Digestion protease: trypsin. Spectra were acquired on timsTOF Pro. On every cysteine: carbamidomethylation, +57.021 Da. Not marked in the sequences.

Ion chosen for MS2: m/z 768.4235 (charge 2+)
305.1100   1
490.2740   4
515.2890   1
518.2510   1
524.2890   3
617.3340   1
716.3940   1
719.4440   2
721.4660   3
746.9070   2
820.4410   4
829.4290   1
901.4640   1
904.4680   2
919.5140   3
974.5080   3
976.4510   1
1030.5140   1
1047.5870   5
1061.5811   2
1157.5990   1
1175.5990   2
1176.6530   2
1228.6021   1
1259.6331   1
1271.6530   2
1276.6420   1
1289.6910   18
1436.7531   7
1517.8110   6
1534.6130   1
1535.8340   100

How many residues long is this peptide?
Residue count: 13.

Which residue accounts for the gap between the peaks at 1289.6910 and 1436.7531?
It works out to 147.0621, which fits phenylalanine (F) (residue mass 147.0684).

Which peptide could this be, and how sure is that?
{"VFLEQVDKTDTIK": 0.99}

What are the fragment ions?
515.29 [y9-H2O²⁺] | 524.29 [y9²⁺] | 617.33 [b5] | 716.39 [b6] | 820.44 [y7] | 919.51 [y8] | 1047.59 [y9] | 1157.60 [b10-H2O] | 1175.60 [b10] | 1259.63 [b11-NH3] | 1276.64 [b11] | 1289.69 [y11] | 1436.75 [y12] | 1535.83 [parent]